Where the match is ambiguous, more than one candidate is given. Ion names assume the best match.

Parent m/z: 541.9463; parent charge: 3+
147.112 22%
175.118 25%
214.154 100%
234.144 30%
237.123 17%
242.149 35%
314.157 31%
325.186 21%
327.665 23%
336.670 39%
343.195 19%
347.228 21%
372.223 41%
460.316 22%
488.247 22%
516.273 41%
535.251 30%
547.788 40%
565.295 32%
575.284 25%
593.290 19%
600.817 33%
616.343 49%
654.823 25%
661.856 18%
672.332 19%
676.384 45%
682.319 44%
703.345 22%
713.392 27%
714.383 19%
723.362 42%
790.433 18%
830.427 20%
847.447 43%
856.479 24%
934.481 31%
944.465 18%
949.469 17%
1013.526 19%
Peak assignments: y1 (147.112), a2 (214.154), y2 (234.144), b2 (242.149), b3-H2O (325.186), b3 (343.195), y3 (347.228), y4 (460.316), b4-H2O (488.247), y10 2+ (516.273), a5 (565.295), b5-H2O (575.284), b5 (593.290), b6-H2O (672.332), y6 (676.384), y7 (790.433), y8-NH3 (830.427), y8 (847.447), y9 (934.481), y10-H2O (1013.526)
Ranked matches:
1) (cam)-ALTYSPSGNSELLSK - 0.70
2) another sequence or form - 0.30
Measured neutral mass: 1622.817 Da

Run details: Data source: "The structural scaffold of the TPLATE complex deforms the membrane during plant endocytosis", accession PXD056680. The sample under study is from Arabidopsis thaliana. Digestion protease: trypsin.